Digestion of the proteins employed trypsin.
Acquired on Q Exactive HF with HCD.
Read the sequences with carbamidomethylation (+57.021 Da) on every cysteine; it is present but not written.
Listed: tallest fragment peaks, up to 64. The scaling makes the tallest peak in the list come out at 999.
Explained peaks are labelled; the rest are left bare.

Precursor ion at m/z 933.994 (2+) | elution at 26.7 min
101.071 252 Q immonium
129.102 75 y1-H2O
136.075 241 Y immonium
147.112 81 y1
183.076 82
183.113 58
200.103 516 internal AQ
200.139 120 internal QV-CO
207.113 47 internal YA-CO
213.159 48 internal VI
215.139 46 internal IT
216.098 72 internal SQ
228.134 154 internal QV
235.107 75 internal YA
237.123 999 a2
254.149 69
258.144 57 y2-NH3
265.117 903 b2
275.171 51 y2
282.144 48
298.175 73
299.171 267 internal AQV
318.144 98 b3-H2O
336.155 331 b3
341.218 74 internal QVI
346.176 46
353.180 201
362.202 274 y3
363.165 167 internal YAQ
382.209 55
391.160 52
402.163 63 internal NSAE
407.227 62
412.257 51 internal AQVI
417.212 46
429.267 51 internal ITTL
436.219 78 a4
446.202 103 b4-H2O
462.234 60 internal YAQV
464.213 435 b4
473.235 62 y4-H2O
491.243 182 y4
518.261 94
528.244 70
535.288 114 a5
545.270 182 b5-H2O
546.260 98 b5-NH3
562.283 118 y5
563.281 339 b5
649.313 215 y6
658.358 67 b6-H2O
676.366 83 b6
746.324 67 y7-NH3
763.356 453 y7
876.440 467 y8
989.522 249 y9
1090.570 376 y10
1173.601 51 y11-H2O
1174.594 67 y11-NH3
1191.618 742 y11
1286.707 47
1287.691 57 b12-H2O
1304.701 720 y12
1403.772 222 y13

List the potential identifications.
  TYAQVITTLINSAESQK (very strong, 99%)

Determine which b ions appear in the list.
b2, b3, b4, b5 and b6.

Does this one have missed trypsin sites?
No missed sites.

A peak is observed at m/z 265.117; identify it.
The signal at m/z 265.117 is annotated b2: the first 2 residues (TY), charge 1+.

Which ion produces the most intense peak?
For m/z 237.123, the assignment is a2: the first 2 residues (TY), charge 1+, minus CO.